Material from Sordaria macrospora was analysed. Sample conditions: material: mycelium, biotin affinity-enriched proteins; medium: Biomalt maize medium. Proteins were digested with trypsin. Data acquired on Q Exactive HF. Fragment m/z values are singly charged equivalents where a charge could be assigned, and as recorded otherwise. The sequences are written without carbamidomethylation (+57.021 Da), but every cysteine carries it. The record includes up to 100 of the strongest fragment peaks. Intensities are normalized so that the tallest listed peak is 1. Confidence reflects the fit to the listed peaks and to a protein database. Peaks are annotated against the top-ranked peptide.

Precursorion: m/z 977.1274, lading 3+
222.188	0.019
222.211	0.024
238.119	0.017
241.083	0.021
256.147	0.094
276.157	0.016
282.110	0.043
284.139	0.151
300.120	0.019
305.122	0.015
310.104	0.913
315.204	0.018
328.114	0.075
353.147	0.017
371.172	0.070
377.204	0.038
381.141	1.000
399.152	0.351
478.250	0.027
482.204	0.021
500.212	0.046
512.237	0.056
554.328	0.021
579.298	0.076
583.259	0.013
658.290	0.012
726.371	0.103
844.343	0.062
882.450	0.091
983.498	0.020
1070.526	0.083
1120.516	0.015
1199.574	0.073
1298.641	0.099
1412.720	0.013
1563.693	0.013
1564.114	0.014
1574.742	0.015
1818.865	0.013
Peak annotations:
  276.157 y2
  377.204 y3
  478.250 y4
  579.298 y5
  726.371 y6
  882.450 y8
  983.498 y9
  1070.526 y10
  1199.574 y11
  1298.641 y12
  241.083 b2
  328.114 b3
  399.152 b4
  512.237 b5
  310.104 b3-H2O
  381.141 b4-H2O
  300.120 a3
  256.147 PW-CO internal
  284.139 PW internal
  371.172 PWS internal
  500.212 PWSE internal
Top candidate: [Formyl]-DPSAIPWSETGADYIVESTGVFTTTEK
P(correct): 90%
Modified residues: formylation on the N-terminus | Elemental formula: C130H193N29O48 | Error: +1.7 ppm | Bond coverage: 14 of 26 | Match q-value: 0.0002 | Protein match: Glyceraldehyde-3-phosphate dehydrogenase (GPD, Q8WZN0) | Position in protein: 80-106 | Precursor neutral mass: 2928.360 Da | Residues whose order the peaks leave open: D1-P2, P6-I15, G20-V21, E26-K27